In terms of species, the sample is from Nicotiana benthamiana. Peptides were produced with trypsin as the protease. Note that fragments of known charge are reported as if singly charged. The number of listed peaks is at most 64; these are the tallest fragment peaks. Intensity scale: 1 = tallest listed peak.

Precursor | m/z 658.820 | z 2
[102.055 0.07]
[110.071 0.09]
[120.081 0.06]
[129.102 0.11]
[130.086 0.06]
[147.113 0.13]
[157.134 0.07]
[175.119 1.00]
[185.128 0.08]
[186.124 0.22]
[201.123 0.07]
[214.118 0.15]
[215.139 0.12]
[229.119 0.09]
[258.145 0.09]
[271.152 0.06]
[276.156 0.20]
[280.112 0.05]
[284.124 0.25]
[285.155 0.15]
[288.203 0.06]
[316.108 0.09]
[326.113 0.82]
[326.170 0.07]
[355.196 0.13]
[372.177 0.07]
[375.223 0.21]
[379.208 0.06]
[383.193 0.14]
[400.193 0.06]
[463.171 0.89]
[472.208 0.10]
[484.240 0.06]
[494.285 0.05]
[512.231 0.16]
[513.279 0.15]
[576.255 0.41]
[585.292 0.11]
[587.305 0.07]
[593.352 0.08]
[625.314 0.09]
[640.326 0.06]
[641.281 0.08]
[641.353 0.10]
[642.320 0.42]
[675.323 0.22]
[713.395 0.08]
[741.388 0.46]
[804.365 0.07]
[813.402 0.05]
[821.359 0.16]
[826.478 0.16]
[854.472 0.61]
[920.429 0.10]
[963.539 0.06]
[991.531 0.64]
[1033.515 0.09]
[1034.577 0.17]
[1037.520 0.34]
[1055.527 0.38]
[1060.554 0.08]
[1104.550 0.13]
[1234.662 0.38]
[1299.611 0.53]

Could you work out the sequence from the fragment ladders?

Precursor record: m/z 658.820 | charge 2+ | neutral mass 1315.625 Da.

The y-ion series, read from the C-terminus, with a start of 19.018 (water plus a proton):
y1 175.119: +156.101 = R
y2 326.113: +150.994 = C(+47.98)
y3 463.171: +137.058 = H
y4 576.255: +113.084 = L/I
y5 675.323: +99.068 = V
y6 804.365: +129.042 = E
Step from the last y ion to MH+: 512.27 = an open gap

b series, N-terminal residue first, counted from a proton (1.007):
b2 271.152: +270.145 = a gap, perhaps N + R
b3 400.193: +129.041 = E
b4 513.279: +113.086 = L/I
b5 642.320: +129.041 = E
b6 741.388: +99.068 = V
b7 854.472: +113.084 = L/I
b8 991.531: +137.059 = H
MH+ minus water minus the last b ion: 307.09 = a gap, perhaps C(+57.02) + F

Putting the steps together: (270.145 Da)ELEVLHC[Trioxidation]R. This is not a full sequence. Any L could be I.

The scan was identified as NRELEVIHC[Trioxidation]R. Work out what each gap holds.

270.145 = NR (calculated 270.144)
Peptide mass: 1315.630 Da (calculated).

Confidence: fairly confident
What each peak is: immonium E 102.055, immonium H 110.071, y1 175.119, int EV-CO 201.123, int EV 229.119, b2 271.152, y2 326.113, int ELE 372.177, b3 400.193, y3 463.171, b4 513.279, y4 576.255, b5 642.320, y5 675.323, a6 713.395, b6 741.388, y6 804.365, a7 826.478, b7 854.472, a8 963.539, b8 991.531